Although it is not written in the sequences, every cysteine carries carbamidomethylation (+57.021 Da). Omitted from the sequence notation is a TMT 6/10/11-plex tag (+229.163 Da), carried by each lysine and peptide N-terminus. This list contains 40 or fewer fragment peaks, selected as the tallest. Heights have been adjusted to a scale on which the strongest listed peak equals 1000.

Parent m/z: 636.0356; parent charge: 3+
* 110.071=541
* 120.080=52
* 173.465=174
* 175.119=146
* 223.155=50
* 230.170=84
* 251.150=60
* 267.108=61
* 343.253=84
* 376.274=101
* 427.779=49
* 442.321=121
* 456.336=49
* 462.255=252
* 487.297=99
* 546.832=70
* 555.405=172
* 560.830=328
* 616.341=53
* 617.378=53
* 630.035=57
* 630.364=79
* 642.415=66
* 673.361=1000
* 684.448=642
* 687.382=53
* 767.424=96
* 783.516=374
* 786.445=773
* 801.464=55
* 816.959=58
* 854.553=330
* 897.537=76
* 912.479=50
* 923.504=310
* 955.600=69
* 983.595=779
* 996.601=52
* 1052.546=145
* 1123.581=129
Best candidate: LVLEVAQ[+0.9840]HLGENVVR, 99%
PTMs: deamidation on Q7; Elemental formula: C82[13C]4H145N22[15N]O25; Monoisotopic mass: 1905.0887 Da; Precursor mass error: -1.9 ppm; Explained intensity: 89%; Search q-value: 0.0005; Protein match: ATP synthase subunit beta (CTHT_0006240, G0RYC9); Organism: Chaetomium thermophilum; Neutral mass: 1905.085 Da
Fragment assignments: 110.071 (imm. H); 175.119 (y1); 223.155 (int. HL-CO); 230.170 (cleaved tag); 251.150 (int. HL); 267.108 (int. Q[+0.9840]H); 343.253 (b1); 442.321 (b2); 462.255 (y8^2); 487.297 (y4); 555.405 (b3); 560.830 (b8^2); 616.341 (y5); 617.378 (b9^2); 630.035 (p-H2O^3); 630.364 (p-NH3^3); 673.361 (y6); 684.448 (b4); 767.424 (b12^2); 783.516 (b5); 786.445 (y7); 816.959 (b13^2); 854.553 (b6); 923.504 (y8); 955.600 (a7); 983.595 (b7); 1052.546 (y9); 1123.581 (y10)

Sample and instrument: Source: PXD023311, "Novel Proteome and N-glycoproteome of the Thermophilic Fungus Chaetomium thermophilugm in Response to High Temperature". Organism(s): Thermochaetoides thermophila. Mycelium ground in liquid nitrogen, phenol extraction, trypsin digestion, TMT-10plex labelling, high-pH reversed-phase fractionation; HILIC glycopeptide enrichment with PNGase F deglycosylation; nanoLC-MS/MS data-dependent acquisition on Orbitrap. Sample conditions: strain: CGMCC 3.17990; material: mycelium; medium: CCM medium; time: 3 days growth; temperature: 30, 50 and 55 °C mixed in one TMT set; fraction: 6. Proteins were subjected to digestion with trypsin. MS2 spectra: HCD, acquired on Q Exactive Plus.